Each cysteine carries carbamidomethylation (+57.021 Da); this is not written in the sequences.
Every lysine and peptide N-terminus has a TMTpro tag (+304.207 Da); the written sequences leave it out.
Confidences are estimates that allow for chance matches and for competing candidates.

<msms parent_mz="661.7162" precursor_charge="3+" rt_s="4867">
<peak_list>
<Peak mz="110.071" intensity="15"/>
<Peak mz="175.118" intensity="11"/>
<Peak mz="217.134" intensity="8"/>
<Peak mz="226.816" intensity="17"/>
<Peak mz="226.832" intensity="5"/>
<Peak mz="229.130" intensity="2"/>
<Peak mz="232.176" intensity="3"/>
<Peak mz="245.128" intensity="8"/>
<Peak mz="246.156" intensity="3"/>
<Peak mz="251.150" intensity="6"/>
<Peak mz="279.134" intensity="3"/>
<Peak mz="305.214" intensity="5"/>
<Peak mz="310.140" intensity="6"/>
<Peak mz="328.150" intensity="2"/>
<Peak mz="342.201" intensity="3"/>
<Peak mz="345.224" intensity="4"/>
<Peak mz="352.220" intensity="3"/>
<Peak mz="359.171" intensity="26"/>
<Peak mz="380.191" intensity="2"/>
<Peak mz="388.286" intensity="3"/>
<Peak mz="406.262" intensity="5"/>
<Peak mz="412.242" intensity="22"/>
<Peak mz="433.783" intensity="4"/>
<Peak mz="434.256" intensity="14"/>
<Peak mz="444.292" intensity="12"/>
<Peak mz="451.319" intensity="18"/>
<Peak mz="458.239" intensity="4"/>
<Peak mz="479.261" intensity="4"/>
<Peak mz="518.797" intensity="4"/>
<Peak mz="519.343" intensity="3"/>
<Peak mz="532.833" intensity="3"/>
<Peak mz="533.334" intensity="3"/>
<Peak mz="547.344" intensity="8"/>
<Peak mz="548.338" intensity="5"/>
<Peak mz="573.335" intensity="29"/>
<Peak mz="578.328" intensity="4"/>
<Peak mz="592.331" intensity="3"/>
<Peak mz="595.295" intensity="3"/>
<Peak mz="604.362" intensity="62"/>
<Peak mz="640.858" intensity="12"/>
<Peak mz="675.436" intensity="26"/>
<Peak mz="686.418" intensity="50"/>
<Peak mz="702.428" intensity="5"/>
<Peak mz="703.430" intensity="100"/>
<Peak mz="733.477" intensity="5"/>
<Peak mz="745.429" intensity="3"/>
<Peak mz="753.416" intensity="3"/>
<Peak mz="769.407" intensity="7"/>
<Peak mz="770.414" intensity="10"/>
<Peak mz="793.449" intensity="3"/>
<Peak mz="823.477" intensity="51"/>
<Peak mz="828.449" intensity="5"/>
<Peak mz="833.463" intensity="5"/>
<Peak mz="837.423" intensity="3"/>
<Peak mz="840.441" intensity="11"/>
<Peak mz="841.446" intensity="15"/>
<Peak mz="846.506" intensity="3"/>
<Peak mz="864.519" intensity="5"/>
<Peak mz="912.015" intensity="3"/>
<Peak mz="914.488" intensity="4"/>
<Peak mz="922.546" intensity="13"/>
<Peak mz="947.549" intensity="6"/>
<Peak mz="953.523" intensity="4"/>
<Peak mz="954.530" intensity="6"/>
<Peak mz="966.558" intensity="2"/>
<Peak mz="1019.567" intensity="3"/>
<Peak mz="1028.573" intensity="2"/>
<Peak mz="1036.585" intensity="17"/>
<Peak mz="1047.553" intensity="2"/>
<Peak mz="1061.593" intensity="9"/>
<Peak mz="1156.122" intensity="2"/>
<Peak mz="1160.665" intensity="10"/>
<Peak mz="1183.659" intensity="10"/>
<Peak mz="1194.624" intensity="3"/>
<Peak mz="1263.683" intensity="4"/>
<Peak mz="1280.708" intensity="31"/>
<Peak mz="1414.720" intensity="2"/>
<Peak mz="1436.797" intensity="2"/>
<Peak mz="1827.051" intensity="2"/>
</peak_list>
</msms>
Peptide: ELGVPFNVHLEVVAR
Match confidence: 99%
Elemental formula: C85[13C]7H148N22[15N]2O24; Monoisotopic mass: 1982.1274 Da; Matched intensity: 76%; Backbone bonds with an ion: 14 of 14; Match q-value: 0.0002; Source protein: YicC family protein (Bd1567, Q6MMQ8); Residues: 98-112; Taxon: Bdellovibrio bacteriovorus; Precursor neutral mass: 1982.127 Da; Order not fixed by the main ion series: none
Ion assignments: imm. H at 110.071 | y_1 at 175.118 | int(PF-CO) at 217.134 | y_2-NH3 at 229.130 | int(PF) at 245.128 | y_2 at 246.156 | int(HL) at 251.150 | tag ion at 305.214 | int(LEV) at 342.201 | y_3 at 345.224 | int(PFN) at 359.171 | int(HLE) at 380.191 | a_1 at 406.262 | y_7++ at 412.242 | b_1 at 434.256 | y_4 at 444.292 | int(VPFN) at 458.239 | int(VHLE) at 479.261 | y_9++ at 518.797 | a_2 at 519.343 | b_2 at 547.344 | y_5 at 573.335 | y_10++ at 592.331 | int(PFNVH) at 595.295 | b_3 at 604.362 | y_11++ at 640.858 | a_4 at 675.436 | y_6 at 686.418 | b_4 at 703.430 | y_7 at 823.477 | y_8 at 922.546 | b_6 at 947.549 | y_9-NH3 at 1019.567 | y_9 at 1036.585 | b_7 at 1061.593 | b_8 at 1160.665 | y_10 at 1183.659 | y_11-NH3 at 1263.683 | y_11 at 1280.708 | y_13 at 1436.797

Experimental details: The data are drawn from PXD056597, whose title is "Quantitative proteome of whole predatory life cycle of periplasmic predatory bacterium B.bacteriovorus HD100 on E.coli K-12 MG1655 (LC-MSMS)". Sample: Bdellovibrio bacteriovorus HD100. The digestion used trypsin. Tandem mass spectra were obtained on Orbitrap Fusion Lumos.